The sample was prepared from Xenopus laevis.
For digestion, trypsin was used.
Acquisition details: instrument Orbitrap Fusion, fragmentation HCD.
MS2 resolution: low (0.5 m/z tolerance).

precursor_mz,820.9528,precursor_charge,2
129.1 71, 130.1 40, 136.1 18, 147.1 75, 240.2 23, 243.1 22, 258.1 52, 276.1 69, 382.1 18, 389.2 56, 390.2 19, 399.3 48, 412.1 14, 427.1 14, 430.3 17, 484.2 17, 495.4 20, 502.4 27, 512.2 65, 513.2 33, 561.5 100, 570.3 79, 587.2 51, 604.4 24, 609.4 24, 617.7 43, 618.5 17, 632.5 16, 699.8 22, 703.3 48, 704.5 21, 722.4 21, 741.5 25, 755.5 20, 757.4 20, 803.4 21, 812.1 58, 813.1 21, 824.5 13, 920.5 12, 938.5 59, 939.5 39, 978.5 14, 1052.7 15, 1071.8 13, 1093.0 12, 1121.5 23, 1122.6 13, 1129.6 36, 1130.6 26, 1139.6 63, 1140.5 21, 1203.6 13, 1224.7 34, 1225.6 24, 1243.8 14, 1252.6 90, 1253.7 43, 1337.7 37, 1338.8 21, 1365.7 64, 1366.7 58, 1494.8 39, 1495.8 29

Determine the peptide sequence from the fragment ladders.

The uncharged mass of the precursor at m/z 820.9528 (2+) is 1639.891 Da.

The y series goes from the C-terminus, and its starting value is water plus a proton (19.018):
y1 147.1: +128.1 = K/Q
y2 276.1: +129.0 = E
y3 389.2: +113.1 = L/I
y4 502.4: +113.2 = L/I
y6 703.3: +200.9 = a gap consistent with N + S
y ion 1129.6: +426.3 = a gap, not read here
MH+ exceeds the last y ion by 511.3, corresponding to a gap, not read here

b ladder from the N-terminus, baseline proton = 1.007:
b2 243.1: +242.1 = a gap consistent with E + L/I, or K/Q + N
b3 399.3: +156.2 = R
b4 512.2: +112.9 = L/I
b5 609.4: +97.2 = P
b6 722.4: +113.0 = L/I
b8 938.5: +216.1 = a gap consistent with C + L/I, or D + T, or E + S
b9 1052.7: +114.2 = N
b10 1139.6: +86.9 = S
b11 1252.6: +113.0 = L/I
b12 1365.7: +113.1 = L/I
b13 1494.8: +129.1 = E
Last b ion to whole peptide (MH+, less water): 128.1 = K/Q

Together the steps give [242.1]RLPL[216.1]NSLLE(K/Q), with each open stretch written as its mass. Read L as L or I.

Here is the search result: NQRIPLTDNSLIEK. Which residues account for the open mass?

242.1 Da is NQ, whose residues add up to 242.102.
216.1 Da is TD, whose residues add up to 216.075.
The peptide's calculated mass is 1639.889 Da.

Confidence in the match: very high, 99%
Ions assigned:
* 129.1 = y1-H2O
* 147.1 = y1
* 243.1 = b2
* 258.1 = y2-H2O
* 276.1 = y2
* 382.1 = b3-NH3
* 389.2 = y3
* 390.2 = y3 isotope
* 399.3 = b3
* 484.2 = a4 or y4-H2O
* 495.4 = b4-NH3
* 502.4 = y4
* 512.2 = b4
* 570.3 = b10^2+
* 609.4 = b5
* 699.8 = y12^2+
* 703.3 = y6
* 722.4 = b6
* 812.1 = prec-H2O^2+
* 920.5 = b8-H2O
* 938.5 = b8
* 939.5 = b8 isotope
* 1052.7 = b9
* 1121.5 = b10-H2O
* 1122.6 = b10-H2O isotope
* 1129.6 = y10
* 1130.6 = y10 isotope
* 1139.6 = b10
* 1140.5 = b10 isotope
* 1252.6 = b11
* 1253.7 = b11 isotope
* 1365.7 = b12
* 1366.7 = b12 isotope
* 1494.8 = b13
* 1495.8 = b13 isotope